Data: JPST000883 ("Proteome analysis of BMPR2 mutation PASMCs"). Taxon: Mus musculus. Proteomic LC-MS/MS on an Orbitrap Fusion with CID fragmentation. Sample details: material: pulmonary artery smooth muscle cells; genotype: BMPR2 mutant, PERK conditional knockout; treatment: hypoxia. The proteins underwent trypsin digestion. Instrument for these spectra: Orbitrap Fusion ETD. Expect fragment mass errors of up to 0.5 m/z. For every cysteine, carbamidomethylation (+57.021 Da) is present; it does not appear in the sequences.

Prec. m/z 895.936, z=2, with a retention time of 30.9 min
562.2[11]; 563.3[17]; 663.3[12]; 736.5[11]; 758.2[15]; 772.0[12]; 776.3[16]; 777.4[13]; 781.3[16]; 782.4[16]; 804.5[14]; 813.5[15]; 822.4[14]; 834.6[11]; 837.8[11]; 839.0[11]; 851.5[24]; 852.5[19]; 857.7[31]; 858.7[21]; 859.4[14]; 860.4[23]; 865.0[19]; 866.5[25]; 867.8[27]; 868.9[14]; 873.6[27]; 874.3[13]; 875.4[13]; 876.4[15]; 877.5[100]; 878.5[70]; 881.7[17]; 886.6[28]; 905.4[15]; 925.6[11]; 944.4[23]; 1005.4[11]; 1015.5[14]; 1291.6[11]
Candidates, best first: {"IQEEGTEVELTGKGATE": "99%"}
Modified residues: none; Calculated monoisotopic mass: 1789.8582 Da; Intensity explained: 10%; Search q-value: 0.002; Protein's organism: Bos taurus
What each peak is:
ion	m/z
y6	562.2
y7	663.3
y8	776.3
y9	905.4
b9	1015.5
y13	1291.6